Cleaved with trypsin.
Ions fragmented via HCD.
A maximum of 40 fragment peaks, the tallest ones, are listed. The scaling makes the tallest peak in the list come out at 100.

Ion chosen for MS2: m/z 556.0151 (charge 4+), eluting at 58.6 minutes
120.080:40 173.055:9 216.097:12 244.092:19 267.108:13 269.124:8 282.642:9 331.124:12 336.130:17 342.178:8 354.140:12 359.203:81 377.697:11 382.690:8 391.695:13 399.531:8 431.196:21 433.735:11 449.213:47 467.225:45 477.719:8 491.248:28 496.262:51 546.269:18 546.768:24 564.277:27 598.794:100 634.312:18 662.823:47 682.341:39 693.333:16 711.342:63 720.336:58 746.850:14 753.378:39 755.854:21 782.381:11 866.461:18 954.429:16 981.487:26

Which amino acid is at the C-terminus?
Arginine, i.e. R.

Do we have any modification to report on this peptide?
Negative.

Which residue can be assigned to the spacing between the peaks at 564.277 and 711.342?
A residue mass of 147.068, that of phenylalanine (F), matches the observed gap of 147.065.

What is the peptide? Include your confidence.
EHSIPFADGASQDLAWHPSR (99%)

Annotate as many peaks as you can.
y3+ at 359.203, y4+ at 496.262, y5+ at 682.341, y6+ at 753.378, y7+ at 866.461, y7++ at 433.735, y8+ at 981.487, y8++ at 491.248, y10++ at 598.794, y10+++ at 399.531, y11++ at 634.312, y12++ at 662.823, y13++ at 720.336, y14++ at 755.854, b2+ at 267.108, b3+ at 354.140, b4+ at 467.225, b5+ at 564.277, b5++ at 282.642, b6+ at 711.342, b7+ at 782.381, b7++ at 391.695, b8++ at 449.213, b9+ at 954.429, b9++ at 477.719, y3-NH3+ at 342.178, y9-NH3++ at 546.768, y14-H2O++ at 746.850, b3-H2O+ at 336.130, b5-H2O+ at 546.269, b6-H2O+ at 693.333, b7-H2O++ at 382.690, int(DG) at 173.055, int(SQ) at 216.097, int(QD) at 244.092, int(SQD) at 331.124, immonium F at 120.080

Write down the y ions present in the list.
y3, y4, y5, y6, y7, y8, y10, y11, y12, y13 and y14.